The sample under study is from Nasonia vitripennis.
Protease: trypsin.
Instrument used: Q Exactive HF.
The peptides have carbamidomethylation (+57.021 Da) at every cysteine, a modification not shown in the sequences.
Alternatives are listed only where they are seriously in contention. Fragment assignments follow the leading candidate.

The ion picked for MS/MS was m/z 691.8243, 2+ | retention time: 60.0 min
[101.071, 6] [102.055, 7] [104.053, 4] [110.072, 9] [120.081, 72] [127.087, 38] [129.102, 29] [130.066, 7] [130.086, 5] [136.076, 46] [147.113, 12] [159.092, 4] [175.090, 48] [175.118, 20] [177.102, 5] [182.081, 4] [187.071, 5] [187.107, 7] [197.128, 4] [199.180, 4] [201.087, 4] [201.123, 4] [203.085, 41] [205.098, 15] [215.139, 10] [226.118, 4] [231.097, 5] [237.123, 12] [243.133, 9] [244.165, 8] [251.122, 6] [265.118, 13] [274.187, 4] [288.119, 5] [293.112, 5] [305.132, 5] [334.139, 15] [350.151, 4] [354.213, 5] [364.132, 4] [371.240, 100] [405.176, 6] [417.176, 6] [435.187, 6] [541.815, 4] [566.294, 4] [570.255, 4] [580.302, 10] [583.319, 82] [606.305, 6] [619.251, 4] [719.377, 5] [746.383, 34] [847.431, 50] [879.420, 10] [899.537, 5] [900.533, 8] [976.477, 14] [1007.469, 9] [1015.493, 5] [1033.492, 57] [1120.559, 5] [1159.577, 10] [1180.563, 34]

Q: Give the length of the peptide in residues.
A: Residue count: 12.

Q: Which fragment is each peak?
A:
m/z 175.118: y1
m/z 274.187: y2
m/z 371.240: y3
m/z 583.319: y5
m/z 746.383: y6
m/z 847.431: y7
m/z 976.477: y8
m/z 1033.492: y9
m/z 1180.563: y10
m/z 203.085: b2
m/z 350.151: b3
m/z 354.213: y3-NH3
m/z 566.294: y5-NH3
m/z 1015.493: y9-H2O
m/z 619.251: b6-H2O
m/z 175.090: a2
m/z 177.102: internal FG-CO
m/z 187.071: internal GE
m/z 197.128: internal PV
m/z 205.098: internal FG
m/z 231.097: internal ET
m/z 237.123: internal TY-CO
m/z 265.118: internal TY
m/z 288.119: internal GET
m/z 334.139: internal FGE
m/z 435.187: internal FGET
m/z 102.055: immonium E
m/z 104.053: immonium M
m/z 120.081: immonium F
m/z 136.076: immonium Y

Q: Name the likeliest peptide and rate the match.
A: AMFGETYPDPVR [near certain, 99%]

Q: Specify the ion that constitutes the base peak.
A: m/z 371.240, ion y3, the last 3 residues (PVR), charge 1+.

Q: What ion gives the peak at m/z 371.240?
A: m/z 371.240: y3, the last 3 residues (PVR), charge 1+.